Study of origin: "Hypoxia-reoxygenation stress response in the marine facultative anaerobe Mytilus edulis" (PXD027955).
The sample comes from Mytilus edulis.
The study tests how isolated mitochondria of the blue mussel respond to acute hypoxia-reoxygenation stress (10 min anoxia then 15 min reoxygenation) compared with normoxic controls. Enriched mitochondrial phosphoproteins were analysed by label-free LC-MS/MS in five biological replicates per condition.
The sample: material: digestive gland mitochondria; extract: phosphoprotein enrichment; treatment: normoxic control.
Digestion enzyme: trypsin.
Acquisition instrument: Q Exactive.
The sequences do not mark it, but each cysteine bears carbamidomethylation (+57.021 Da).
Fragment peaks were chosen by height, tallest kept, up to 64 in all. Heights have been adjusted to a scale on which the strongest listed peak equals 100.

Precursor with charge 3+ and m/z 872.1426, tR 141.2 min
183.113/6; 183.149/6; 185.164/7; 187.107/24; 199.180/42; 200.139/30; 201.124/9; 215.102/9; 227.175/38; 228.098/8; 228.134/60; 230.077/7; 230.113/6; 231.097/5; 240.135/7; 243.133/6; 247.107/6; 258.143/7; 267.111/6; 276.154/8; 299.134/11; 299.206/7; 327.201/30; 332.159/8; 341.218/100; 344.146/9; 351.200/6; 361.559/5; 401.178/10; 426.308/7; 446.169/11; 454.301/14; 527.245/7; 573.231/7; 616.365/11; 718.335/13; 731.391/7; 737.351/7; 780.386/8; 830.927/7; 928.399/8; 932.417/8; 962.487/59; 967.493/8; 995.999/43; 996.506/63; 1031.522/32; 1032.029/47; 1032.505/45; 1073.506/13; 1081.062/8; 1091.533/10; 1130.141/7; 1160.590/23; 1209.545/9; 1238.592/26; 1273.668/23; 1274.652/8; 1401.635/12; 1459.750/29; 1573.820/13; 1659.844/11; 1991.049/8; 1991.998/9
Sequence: IINLVAPAYSLGEIKWDDINLEK, firm, 99%
Chemical formula: C121H192N28O36
Source protein: RDH13 (MEDL_62966, A0A8S3VAZ7)
Organism: Mytilus edulis
Stretches of unproven order: P7-Y9, S10-L11, G12-E13, W16-D17, I19-L21, E22-K23
What each peak is: 183.11: int(SL-H2O), 199.18: a(2), 200.14: int(IN-CO), 201.12: int(SL), 227.18: b(2), 228.13: int(IN), 240.14: int(APA), 243.13: int(EI), 258.14: y(2)-H2O, 276.15: y(2), 327.20: int(NLV), 332.16: int(PAY), 341.22: b(3), 344.15: int(DDI), 426.31: a(4), 454.30: b(4), 616.37: y(5), 731.39: y(6), 996.00: y(17)^2+, 996.51: y(17)^2+ isotope, 1031.52: y(18)^2+, 1032.03: y(18)^2+ isotope, 1032.51: y(8), 1081.06: y(19)^2+, 1160.59: y(9), 1273.67: y(10), 1459.75: y(12), 1659.84: y(14)